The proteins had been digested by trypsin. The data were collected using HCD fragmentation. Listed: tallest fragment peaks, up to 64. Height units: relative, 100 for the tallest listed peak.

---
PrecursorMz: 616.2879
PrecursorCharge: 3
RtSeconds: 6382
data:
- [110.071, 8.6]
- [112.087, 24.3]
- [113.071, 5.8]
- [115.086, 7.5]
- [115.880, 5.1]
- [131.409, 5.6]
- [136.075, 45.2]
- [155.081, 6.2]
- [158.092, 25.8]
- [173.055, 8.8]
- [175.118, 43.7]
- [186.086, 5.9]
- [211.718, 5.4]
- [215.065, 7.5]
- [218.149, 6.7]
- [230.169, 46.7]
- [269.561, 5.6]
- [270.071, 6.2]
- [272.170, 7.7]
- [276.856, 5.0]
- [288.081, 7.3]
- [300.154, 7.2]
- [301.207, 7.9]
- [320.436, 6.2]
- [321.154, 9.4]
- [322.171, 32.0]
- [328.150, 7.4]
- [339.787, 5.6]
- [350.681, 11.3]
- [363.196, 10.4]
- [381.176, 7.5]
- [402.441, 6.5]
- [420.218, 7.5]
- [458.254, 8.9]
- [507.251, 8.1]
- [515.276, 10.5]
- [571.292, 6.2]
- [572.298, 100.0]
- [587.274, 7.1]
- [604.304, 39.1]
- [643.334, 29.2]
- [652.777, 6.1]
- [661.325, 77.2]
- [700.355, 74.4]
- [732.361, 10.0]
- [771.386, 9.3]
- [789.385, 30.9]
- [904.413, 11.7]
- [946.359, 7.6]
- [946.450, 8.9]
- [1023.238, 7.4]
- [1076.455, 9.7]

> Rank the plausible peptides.
1) (+229.16)-GGGGGGAGAGDDGAGPSTSGR | 0.99

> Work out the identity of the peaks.
R-NH3 immonium (112.087), int GP (155.081), y1-NH3+ (158.092), int GD (173.055), y1+ (175.118), int GGA (186.086), cleaved tag (230.169), int GDD (288.081), y4+ (420.218), b4+ (458.254), y5+ (507.251), b5+ (515.276), b6+ (572.298), y6-NH3+ (587.274), y6+ (604.304), b7+ (643.334), y7+ (661.325), b8+ (700.355), y8+ (732.361), b9+ (771.386), y9+ (789.385), y10+ (904.413), y12+ (1076.455)